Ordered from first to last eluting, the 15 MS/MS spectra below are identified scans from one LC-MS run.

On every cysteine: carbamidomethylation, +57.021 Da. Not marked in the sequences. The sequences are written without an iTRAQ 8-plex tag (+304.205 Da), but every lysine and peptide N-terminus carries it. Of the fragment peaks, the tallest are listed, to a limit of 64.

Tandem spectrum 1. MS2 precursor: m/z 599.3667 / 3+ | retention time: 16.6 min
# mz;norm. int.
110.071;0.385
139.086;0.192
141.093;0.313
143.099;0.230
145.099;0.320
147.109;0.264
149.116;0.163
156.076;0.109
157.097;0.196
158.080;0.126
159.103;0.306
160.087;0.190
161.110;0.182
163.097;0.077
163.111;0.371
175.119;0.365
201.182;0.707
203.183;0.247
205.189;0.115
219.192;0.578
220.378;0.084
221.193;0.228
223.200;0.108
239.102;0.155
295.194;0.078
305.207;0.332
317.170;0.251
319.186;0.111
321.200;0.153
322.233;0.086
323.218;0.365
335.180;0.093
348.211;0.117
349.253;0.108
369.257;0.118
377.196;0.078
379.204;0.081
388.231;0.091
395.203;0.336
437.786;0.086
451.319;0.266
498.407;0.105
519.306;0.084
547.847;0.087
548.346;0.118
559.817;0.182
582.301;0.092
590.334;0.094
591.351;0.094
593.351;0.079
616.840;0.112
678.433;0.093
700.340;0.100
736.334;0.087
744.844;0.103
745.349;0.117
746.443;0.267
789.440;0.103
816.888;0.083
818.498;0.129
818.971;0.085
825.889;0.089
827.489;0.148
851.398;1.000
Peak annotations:
451.32 y1 +K
678.43 y3 +NL
369.26 b1^2 +K
437.79 b2^2 +H
559.82 b4^2 +ED
616.84 b5^2 +N
388.23 y4-H2O^2
593.35 prec-H2O^3
110.07 immonium H
305.21 cleaved tag
Putative peptide: KHEDNLK
Reliability: highly likely
Monoisotopic mass: 1795.0720 Da
Precursor error: +3.5 ppm
Matched intensity: 14%
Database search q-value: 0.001
Measured neutral mass: 1795.078 Da

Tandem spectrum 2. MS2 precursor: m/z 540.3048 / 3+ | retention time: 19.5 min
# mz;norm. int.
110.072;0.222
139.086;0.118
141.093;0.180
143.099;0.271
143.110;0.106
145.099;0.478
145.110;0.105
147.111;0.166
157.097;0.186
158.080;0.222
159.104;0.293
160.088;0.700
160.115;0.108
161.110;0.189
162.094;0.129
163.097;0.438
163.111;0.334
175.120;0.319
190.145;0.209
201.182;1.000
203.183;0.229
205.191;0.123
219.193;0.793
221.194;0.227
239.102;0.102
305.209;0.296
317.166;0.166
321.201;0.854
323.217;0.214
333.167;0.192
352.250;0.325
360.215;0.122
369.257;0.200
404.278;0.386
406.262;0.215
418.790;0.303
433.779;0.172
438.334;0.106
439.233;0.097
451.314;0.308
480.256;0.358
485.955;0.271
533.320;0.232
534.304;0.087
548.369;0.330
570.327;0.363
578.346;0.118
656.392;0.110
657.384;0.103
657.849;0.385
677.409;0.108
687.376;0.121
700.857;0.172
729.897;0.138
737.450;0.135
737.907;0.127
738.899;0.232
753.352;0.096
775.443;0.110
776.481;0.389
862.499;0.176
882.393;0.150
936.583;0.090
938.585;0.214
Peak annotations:
175.12 y1 +R
480.26 y4 +YAA
753.35 y7 +ASD
882.39 y8 +E
369.26 b1^2 +K
433.78 b2^2 +E
570.33 b5^2 +ASD
687.38 b7^2 +YA
534.30 prec-H2O^3
305.21 cleaved tag
Putative peptide: KEASDYAAR
Reliability: highly likely
Monoisotopic mass: 1617.8936 Da
Precursor error: -0.6 ppm
Matched intensity: 14%
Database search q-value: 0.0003
Measured neutral mass: 1617.893 Da

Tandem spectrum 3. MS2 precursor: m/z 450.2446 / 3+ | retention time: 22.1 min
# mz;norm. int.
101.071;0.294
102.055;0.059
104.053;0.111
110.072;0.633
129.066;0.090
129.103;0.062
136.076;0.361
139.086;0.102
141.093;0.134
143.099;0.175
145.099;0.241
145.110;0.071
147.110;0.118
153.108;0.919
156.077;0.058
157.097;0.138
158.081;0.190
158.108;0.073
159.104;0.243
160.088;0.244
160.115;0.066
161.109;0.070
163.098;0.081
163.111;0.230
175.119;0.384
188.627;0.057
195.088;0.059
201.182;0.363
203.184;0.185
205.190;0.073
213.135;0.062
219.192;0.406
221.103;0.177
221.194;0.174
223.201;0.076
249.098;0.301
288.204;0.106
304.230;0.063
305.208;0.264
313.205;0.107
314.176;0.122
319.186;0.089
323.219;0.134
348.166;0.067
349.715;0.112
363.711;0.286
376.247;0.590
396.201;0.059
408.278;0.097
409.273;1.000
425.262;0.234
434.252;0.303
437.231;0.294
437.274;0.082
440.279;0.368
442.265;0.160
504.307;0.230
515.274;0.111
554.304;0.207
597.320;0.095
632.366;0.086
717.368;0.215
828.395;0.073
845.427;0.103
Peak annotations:
175.12 y1 +R
288.20 y2 +L
425.26 y3 +H
213.14 y3^2
554.30 y4 +E
717.37 y5 +Y
845.43 y6 +Q
376.25 b1 +A
504.31 b2 +Q
632.37 b3 +Q
828.40 y6-NH3
101.07 immonium Q
102.06 immonium E
110.07 immonium H
136.08 immonium Y
Putative peptide: AQQYEHLR
Reliability: almost certain
Monoisotopic mass: 1347.7202 Da
Precursor error: -6.1 ppm
Matched intensity: 29%
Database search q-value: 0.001
Measured neutral mass: 1347.712 Da

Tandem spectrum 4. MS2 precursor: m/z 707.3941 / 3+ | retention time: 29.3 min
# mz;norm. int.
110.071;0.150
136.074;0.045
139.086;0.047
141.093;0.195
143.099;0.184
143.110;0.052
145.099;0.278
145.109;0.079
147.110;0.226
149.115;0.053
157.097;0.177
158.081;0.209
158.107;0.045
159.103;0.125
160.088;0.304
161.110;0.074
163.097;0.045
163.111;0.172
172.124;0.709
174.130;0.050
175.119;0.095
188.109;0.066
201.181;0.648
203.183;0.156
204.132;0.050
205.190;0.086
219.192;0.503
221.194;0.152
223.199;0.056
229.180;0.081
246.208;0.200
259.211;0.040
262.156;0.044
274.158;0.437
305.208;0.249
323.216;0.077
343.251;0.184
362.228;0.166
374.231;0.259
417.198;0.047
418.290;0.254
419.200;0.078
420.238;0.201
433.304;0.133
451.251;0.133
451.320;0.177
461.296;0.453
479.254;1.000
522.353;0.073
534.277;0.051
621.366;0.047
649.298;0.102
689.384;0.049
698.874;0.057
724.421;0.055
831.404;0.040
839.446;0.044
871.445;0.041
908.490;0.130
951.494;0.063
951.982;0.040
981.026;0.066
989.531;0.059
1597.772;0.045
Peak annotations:
451.32 y1 +K
522.35 y2 +A
724.42 y4 +MA
839.45 y5 +D
420.24 b1 +D
534.28 b2 +N
649.30 b3 +D
698.87 b7^2
433.30 y1-H2O
831.40 b5-H2O
305.21 cleaved tag
Putative peptide: DNDSLKDMAAK
Reliability: highly likely
Monoisotopic mass: 2119.1711 Da
Precursor error: -5.0 ppm
Matched intensity: 12%
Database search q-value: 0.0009
Measured neutral mass: 2119.160 Da

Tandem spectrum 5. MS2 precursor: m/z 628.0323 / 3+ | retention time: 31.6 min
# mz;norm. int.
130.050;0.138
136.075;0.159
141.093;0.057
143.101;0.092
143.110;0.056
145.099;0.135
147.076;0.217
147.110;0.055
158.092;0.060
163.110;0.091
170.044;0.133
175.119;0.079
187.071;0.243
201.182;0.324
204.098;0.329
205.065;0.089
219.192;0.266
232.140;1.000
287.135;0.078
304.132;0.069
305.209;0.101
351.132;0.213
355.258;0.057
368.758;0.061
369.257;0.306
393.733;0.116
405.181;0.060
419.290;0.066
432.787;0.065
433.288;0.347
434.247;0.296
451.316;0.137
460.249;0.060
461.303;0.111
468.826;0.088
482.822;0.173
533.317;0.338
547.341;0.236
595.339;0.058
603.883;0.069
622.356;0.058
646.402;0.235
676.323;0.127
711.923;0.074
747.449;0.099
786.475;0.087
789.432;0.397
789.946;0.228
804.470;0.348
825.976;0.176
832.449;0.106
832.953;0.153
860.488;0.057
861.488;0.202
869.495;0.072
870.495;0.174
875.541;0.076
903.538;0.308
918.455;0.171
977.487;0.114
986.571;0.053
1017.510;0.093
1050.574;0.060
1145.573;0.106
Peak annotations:
175.12 y1 +R
232.14 y2 +G
460.25 y4 +LD
676.32 y6 +SE
918.46 y8 +EI
1017.51 y9 +V
1145.57 y10 +Q
369.26 b1^2 +K
433.29 b2^2 +Q
482.82 b3^2 +V
547.34 b4^2 +E
603.88 b5^2 +I
711.92 b7^2 +SE
825.98 b9^2 +LD
158.09 y1-NH3
622.36 prec-NH3^3
305.21 cleaved tag
Putative peptide: KQVEISELDGR
Reliability: almost certain
Monoisotopic mass: 1881.0781 Da
Precursor error: -1.6 ppm
Matched intensity: 32%
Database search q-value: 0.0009
Measured neutral mass: 1881.075 Da

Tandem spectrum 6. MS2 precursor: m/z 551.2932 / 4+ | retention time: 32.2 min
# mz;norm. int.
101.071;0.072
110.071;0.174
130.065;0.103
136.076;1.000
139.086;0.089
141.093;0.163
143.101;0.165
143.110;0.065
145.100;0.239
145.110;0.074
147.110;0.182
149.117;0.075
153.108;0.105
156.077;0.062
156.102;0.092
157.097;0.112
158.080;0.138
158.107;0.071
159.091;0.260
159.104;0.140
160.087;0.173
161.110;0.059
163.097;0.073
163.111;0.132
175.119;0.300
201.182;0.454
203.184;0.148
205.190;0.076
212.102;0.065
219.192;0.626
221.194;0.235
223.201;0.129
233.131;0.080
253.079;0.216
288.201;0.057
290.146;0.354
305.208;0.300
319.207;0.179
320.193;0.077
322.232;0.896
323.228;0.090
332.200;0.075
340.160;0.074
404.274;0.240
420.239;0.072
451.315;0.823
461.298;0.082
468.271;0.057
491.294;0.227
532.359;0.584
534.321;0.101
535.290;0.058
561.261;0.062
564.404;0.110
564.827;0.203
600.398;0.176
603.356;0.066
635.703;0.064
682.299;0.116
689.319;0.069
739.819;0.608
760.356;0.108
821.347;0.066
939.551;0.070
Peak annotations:
175.12 y1 +R
561.26 y4 +EQE
689.32 y5 +Q
760.36 y6 +A
420.24 b1 +D
491.29 b3^2 +KE
564.83 b4^2 +F
101.07 immonium Q
159.09 immonium W
Putative peptide: DKEFWQAQEQER
Reliability: highly likely
Monoisotopic mass: 2201.1327 Da
Precursor error: +5.0 ppm
Matched intensity: 11%
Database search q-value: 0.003
Measured neutral mass: 2201.144 Da

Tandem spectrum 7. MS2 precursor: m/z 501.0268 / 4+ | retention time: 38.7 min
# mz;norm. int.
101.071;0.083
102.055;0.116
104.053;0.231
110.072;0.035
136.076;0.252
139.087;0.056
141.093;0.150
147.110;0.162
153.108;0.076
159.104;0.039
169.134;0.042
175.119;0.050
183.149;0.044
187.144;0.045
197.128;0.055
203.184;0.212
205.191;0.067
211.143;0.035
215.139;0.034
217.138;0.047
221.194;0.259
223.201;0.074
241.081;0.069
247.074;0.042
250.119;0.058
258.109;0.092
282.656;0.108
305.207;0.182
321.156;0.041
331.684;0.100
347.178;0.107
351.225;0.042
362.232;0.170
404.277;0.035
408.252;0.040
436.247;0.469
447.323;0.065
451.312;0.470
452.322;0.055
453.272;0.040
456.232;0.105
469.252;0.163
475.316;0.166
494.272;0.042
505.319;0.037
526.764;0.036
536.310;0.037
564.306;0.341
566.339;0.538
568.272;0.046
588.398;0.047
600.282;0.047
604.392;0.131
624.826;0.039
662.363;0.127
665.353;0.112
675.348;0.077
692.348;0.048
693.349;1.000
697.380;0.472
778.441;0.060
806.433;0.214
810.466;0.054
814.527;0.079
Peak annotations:
175.12 y1 +R
456.23 y4 +HSG
469.25 y8^2
526.76 y9^2 +D
600.28 y10^2 +M(+15.99)
362.23 b1 +G
475.32 b2 +I
588.40 b3 +L
447.32 a2
104.05 immonium M
110.07 immonium H
Putative peptide: GILTIM(+15.99)DLRPDHSGR
Reliability: highly likely
Monoisotopic mass: 2000.0780 Da
Precursor error: +0.0 ppm
Matched intensity: 13%
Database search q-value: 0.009
Measured neutral mass: 2000.078 Da

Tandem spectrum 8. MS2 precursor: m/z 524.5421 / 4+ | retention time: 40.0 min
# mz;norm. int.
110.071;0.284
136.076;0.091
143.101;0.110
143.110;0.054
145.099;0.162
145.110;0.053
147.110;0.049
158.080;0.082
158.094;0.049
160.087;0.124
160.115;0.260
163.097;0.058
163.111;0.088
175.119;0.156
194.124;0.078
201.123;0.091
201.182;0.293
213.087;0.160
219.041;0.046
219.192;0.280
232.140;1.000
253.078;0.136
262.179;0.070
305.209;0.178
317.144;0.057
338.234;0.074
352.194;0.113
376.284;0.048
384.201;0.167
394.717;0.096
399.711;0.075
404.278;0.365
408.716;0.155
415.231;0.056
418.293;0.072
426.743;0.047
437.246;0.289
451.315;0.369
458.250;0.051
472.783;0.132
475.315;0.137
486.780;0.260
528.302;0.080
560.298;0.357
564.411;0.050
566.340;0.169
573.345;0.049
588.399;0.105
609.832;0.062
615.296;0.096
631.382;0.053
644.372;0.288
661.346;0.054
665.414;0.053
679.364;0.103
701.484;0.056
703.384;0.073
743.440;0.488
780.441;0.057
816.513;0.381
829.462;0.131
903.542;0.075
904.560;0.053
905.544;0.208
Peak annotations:
451.32 y1 +K
566.34 y2 +D
665.41 y3 +V
780.44 y4 +D
703.38 b4
352.19 b4^2
437.25 b6^2 +IG
486.78 b7^2 +V
560.30 b8^2 +M(+15.99)
609.83 b9^2 +V
110.07 immonium H
305.21 cleaved tag
Putative peptide: GFGHIGVM(+15.99)VPDVDK
Reliability: almost certain
Monoisotopic mass: 2094.1393 Da
Precursor error: -0.0 ppm
Matched intensity: 24%
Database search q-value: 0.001
Measured neutral mass: 2094.139 Da

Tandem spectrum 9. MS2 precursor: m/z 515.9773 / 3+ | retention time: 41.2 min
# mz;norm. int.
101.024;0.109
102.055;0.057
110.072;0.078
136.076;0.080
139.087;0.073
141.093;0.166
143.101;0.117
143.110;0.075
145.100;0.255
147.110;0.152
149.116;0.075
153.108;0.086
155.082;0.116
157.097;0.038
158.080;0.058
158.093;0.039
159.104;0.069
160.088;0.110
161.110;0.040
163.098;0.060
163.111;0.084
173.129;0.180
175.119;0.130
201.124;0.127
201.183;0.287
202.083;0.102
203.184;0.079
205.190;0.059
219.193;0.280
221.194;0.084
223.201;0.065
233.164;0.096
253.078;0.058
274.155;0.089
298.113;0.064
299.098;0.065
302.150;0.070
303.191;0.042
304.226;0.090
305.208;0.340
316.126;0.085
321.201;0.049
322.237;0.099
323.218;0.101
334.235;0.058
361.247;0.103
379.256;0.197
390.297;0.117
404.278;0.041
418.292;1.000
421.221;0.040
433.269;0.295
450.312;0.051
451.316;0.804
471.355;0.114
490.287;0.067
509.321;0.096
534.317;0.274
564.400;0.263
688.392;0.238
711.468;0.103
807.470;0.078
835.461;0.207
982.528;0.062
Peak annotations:
451.32 y1 +K
564.40 y2 +I
711.47 y3 +F
433.27 b1 +Q
534.32 b2 +T
688.39 b4 +PG
835.46 b5 +F
982.53 b6 +F
302.15 int(PGF)
Putative peptide: QTPGFFIK
Reliability: almost certain
Monoisotopic mass: 1544.9176 Da
Precursor error: -4.9 ppm
Matched intensity: 26%
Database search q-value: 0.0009
Measured neutral mass: 1544.910 Da

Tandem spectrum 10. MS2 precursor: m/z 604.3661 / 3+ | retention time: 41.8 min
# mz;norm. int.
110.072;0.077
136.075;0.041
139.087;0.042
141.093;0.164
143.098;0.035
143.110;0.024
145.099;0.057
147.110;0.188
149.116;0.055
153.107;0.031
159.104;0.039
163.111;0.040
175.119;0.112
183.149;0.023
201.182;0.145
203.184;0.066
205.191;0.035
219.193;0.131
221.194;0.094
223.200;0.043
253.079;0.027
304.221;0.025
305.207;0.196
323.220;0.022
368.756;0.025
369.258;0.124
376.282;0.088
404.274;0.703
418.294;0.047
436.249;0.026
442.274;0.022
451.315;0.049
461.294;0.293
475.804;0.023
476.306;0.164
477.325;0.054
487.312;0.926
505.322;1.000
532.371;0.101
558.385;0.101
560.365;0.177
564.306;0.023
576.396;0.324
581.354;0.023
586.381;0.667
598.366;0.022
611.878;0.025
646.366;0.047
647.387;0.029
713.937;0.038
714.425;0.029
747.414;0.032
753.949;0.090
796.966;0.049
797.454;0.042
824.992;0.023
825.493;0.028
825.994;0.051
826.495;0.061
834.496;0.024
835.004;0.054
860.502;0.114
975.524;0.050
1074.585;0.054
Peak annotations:
175.12 y1 +R
442.27 y4 +GPL
646.37 y6 +GF
747.41 y7 +T
860.50 y8 +L
975.52 y9 +D
1074.59 y10 +V
369.26 b1^2 +K
476.31 b3^2 +VD
611.88 b6^2 +LTG
713.94 b8^2 +FG
753.95 b9-NH3^2
598.37 prec-H2O^3
Putative peptide: KVDLTGFGPLR
Reliability: highly likely
Monoisotopic mass: 1810.0926 Da
Precursor error: -8.9 ppm
Matched intensity: 12%
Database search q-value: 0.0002
Measured neutral mass: 1810.076 Da

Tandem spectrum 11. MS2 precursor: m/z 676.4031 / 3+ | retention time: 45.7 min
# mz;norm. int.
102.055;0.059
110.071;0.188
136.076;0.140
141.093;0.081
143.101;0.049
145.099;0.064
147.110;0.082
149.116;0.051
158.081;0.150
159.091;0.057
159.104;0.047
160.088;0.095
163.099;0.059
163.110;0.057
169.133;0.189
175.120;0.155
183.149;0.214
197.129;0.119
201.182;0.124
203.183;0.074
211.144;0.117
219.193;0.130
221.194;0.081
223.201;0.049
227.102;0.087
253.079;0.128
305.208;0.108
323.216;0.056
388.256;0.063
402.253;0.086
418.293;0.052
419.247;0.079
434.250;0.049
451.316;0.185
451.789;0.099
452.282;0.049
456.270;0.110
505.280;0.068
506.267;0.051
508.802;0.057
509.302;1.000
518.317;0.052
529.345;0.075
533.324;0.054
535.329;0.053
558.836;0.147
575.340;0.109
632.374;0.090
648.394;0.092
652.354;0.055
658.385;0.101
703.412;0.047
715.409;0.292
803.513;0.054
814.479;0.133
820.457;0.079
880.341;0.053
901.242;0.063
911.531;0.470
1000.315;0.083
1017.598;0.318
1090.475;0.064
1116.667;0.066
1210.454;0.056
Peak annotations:
175.12 y1 +R
529.35 y5
658.39 y6 +E
715.41 y7 +G
814.48 y8 +V
911.53 y9 +P
456.27 y9^2
803.51 b5
402.25 b5^2
451.79 b6^2 +V
1017.60 b7 +D
509.30 b7^2
1116.67 b8 +V
558.84 b8^2
169.13 int(VP-CO)
197.13 int(VP)
102.06 immonium E
Putative peptide: RTGAIVDVPVGEAILGR
Reliability: almost certain
Monoisotopic mass: 2026.1842 Da
Precursor error: +1.6 ppm
Matched intensity: 47%
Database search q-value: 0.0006
Measured neutral mass: 2026.187 Da

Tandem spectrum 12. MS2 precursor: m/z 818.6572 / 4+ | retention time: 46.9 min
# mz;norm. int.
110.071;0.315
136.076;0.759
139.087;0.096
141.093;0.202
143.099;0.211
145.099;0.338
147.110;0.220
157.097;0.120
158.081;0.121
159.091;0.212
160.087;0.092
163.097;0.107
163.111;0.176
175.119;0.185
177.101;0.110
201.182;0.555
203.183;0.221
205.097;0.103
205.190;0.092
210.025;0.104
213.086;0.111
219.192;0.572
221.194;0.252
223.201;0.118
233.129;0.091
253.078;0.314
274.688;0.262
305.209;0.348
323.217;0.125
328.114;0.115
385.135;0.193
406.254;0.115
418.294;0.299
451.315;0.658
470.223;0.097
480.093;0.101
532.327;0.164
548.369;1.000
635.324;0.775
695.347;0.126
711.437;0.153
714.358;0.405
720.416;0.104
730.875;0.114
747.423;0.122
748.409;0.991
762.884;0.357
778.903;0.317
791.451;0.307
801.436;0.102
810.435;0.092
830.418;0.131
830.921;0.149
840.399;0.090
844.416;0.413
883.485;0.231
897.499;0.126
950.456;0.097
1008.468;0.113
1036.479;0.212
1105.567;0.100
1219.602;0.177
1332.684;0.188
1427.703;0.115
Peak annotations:
451.32 y1 +K
548.37 y2 +P
274.69 y2^2
711.44 y3 +Y
883.49 y5 +GD
1427.70 b9
714.36 b9^2
762.88 b10^2 +P
844.42 b11^2 +Y
950.46 b13^2 +PD
1036.48 b15^2 +DG
328.11 int(PDD)
385.14 int(PDDG)
136.08 immonium Y
Putative peptide: YGLRPDEYEPYPDDGLGFGDYPK
Reliability: highly likely
Monoisotopic mass: 3270.5971 Da
Precursor error: +0.8 ppm
Matched intensity: 32%
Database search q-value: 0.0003
Measured neutral mass: 3270.600 Da

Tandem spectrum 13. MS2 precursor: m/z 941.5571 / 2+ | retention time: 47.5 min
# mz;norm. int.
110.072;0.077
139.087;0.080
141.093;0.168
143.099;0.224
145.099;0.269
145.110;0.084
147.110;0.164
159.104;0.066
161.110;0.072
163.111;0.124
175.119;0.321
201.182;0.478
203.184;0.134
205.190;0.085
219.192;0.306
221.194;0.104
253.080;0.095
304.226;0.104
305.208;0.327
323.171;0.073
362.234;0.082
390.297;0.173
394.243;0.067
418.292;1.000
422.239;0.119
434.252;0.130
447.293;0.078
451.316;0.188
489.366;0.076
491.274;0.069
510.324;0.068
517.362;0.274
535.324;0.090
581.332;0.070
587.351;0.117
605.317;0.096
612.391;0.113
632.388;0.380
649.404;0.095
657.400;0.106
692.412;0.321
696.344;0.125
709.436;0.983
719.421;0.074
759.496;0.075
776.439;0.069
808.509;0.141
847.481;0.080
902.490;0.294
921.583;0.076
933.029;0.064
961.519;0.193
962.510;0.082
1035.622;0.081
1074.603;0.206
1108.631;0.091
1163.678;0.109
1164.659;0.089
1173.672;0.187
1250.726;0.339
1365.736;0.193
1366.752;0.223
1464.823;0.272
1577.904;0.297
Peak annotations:
175.12 y1 +R
612.39 y5
709.44 y6 +P
808.51 y7 +V
921.58 y8 +L
1035.62 y9 +N
1163.68 y11 +GA
1250.73 y12 +S
1365.74 y13 +D
1464.82 y14 +V
418.29 b1 +L
517.36 b2 +V
632.39 b3 +D
719.42 b4 +S
776.44 b5 +G
847.48 b6 +A
961.52 b7 +N
1074.60 b8 +L
1173.67 b9 +V
692.41 y6-NH3
1577.90 b13-NH3
390.30 a1
489.37 a2
933.03 prec-NH3^2
323.17 int(PPQ)
422.24 int(VPPQ)
535.32 int(PPQVI)
Putative peptide: LVDSGANLVPPQVIR
Reliability: almost certain
Monoisotopic mass: 1881.0991 Da
Precursor error: +0.3 ppm
Matched intensity: 55%
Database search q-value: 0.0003
Measured neutral mass: 1881.100 Da

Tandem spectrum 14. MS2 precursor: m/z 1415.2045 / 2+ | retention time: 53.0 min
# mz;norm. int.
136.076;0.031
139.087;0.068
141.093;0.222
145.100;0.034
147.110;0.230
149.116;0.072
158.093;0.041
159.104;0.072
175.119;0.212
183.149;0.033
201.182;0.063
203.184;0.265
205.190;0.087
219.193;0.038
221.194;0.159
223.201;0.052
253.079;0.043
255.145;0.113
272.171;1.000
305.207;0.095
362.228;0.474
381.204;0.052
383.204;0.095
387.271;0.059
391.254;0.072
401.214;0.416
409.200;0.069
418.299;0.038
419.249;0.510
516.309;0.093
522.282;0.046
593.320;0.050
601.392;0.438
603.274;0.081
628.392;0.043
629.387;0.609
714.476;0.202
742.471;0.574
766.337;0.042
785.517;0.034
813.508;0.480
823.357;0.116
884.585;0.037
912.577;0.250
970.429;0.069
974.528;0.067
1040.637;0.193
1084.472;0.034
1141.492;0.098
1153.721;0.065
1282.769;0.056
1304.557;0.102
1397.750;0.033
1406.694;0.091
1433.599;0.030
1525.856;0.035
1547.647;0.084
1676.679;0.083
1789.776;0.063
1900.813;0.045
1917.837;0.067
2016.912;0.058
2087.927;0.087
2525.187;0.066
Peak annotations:
175.12 y1 +R
272.17 y2 +P
401.21 y3 +E
603.27 y5 +SD
766.34 y6 +Y
823.36 y7 +G
970.43 y8 +F
1084.47 y9 +N
1141.49 y10 +G
1304.56 y11 +Y
1433.60 y12 +E
1547.65 y13 +N
1676.68 y14 +E
1789.78 y15 +I
1917.84 y16 +Q
2016.91 y17 +V
2087.93 y18 +A
419.25 b2 +GG
516.31 b3 +P
629.39 b4 +I
742.47 b5 +I
813.51 b6 +A
912.58 b7 +V
1040.64 b8 +Q
1153.72 b9 +I
1282.77 b10 +E
1525.86 b12 +NE
158.09 y1-NH3
255.15 y2-NH3
383.20 y3-H2O
1900.81 y16-NH3
785.52 a6
884.59 a7
1406.69 prec-NH3^2
136.08 immonium Y
Putative peptide: GGPIIAVQIENEYGNFGYSDEPR
Reliability: almost certain
Monoisotopic mass: 2828.3924 Da
Precursor error: +0.7 ppm
Matched intensity: 65%
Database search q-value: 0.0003
Measured neutral mass: 2828.394 Da

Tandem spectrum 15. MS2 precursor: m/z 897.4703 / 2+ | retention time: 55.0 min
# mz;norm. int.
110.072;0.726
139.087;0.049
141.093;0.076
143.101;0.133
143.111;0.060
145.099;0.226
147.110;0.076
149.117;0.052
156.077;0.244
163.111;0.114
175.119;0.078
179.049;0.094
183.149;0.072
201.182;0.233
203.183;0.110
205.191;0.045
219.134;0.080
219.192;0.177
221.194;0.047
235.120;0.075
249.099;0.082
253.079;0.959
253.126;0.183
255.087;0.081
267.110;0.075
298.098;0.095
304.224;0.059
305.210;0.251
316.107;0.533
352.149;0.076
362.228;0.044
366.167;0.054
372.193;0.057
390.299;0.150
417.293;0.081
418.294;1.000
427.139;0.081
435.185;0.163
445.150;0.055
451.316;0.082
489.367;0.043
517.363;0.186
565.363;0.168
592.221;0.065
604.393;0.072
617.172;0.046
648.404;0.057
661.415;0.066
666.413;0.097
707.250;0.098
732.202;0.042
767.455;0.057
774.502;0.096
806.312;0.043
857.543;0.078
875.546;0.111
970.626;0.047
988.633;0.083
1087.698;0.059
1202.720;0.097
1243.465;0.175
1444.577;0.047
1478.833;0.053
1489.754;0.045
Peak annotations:
179.05 y1 +C
316.11 y2 +H
445.15 y3 +E
592.22 y4 +F
707.25 y5 +D
806.31 y6 +V
418.29 b1 +L
517.36 b2 +V
604.39 b3 +S
661.42 b4 +G
774.50 b5 +L
875.55 b6 +T
988.63 b7 +L
1087.70 b8 +V
1202.72 b9 +D
1478.83 b11 +FE
298.10 y2-H2O
427.14 y3-H2O
857.54 b6-H2O
970.63 b7-H2O
390.30 a1
489.37 a2
249.10 int(EH-H2O)
267.11 int(EH)
110.07 immonium H
305.21 cleaved tag
Putative peptide: LVSGLTLVDFEHC
Reliability: almost certain
Monoisotopic mass: 1792.9336 Da
Precursor error: -4.2 ppm
Matched intensity: 49%
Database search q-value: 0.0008
Measured neutral mass: 1792.926 Da

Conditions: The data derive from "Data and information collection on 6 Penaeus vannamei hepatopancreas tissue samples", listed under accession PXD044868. Species: Penaeus vannamei. Recorded for this sample: material: hepatopancreas; treatment: white spot syndrome virus infection; time: 12 h post infection. Peptides were generated by digestion with trypsin. These spectra were measured on Q Exactive HF.